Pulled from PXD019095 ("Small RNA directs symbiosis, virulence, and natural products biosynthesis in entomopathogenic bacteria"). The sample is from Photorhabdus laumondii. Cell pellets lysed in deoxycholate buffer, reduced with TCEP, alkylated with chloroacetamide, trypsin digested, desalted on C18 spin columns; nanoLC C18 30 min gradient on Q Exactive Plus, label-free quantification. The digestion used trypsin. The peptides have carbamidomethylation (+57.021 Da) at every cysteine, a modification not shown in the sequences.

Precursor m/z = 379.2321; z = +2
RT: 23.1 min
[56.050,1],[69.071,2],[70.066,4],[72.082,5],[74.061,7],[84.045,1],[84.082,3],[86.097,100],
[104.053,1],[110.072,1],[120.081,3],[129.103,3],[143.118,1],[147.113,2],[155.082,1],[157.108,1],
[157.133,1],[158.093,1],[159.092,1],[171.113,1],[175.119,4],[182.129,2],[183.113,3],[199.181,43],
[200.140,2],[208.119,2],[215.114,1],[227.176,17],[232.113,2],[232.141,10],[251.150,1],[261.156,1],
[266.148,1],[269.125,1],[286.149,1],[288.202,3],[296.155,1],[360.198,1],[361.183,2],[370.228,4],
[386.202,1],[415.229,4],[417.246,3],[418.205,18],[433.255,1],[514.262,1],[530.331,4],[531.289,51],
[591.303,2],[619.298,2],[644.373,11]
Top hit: ILLGEGR
Est. probability: 99%
PTMs: none; Calculated mass: 756.4494 Da; Matched intensity: 79%; Source protein: ABC transporter substrate-binding protein (GPY51_01635, A0A6L9JFS6); Residues: 50-56; Residues the ladder does not order: none
Ion assignments:
y(1): 175.119
y(2): 232.141
y(3): 361.183
y(4): 418.205
y(5): 531.289
y(5) 2+: 266.148
y(6): 644.373
b(2): 227.176
y(1)-H2O: 157.108
y(1)-NH3: 158.093
y(2)-NH3: 215.114
y(5)-NH3: 514.262
a(2): 199.181
parent-H2O 2+: 370.228
internal LG-CO: 143.118
internal LG: 171.113
imm E-H2O: 84.045
imm L/I: 86.097